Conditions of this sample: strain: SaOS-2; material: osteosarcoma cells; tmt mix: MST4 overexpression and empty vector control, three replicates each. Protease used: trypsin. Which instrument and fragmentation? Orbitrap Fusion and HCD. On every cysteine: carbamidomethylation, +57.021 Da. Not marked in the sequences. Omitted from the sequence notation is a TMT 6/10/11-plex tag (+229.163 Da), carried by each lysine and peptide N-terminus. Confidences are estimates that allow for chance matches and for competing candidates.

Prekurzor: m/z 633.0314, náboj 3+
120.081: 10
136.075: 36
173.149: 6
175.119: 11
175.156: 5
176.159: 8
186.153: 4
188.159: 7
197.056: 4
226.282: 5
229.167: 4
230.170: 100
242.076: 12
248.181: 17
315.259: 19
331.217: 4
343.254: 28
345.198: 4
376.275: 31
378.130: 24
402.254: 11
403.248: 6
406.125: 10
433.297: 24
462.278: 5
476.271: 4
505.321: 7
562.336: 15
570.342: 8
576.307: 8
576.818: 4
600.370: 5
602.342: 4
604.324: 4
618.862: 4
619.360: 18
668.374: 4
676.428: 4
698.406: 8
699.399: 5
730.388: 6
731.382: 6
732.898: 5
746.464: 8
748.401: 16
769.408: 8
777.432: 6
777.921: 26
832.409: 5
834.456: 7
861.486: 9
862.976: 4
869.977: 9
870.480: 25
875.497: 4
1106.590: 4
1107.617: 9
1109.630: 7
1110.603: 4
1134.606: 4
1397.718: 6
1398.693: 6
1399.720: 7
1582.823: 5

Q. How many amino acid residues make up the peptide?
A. Length: 13 residues.

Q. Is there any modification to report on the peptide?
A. No modifications to list.

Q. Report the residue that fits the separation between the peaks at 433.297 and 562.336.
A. A gap of 129.039 fits glutamate (E), residue mass 129.043.

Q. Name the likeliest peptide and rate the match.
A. LPPREEAELAEGK
Assignment confidence: 99%

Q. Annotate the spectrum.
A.
| m/z | ion |
|---|---|
| 376.275 | y1 |
| 433.297 | y2 |
| 562.336 | y3 |
| 746.464 | y5 |
| 875.497 | y6 |
| 777.921 | y12^2+ |
| 343.254 | b1 |
| 476.271 | b6^2+ |
| 576.307 | b8^2+ |
| 668.374 | b10^2+ |
| 732.898 | b11^2+ |
| 769.408 | y12-NH3^2+ |
| 676.428 | b4-NH3 |
| 403.248 | b5-NH3^2+ |
| 1134.606 | b8-NH3 |
| 315.259 | a1 |
| 230.170 | tag ion |

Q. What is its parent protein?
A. Histone-lysine N-methyltransferase SETD1A (SETD1A, O15047), residues 771 to 783.

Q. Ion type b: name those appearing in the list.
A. b1, b6, b8, b10 and b11.

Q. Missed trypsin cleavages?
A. The missed-cleavage count is 1, with no cut after R4.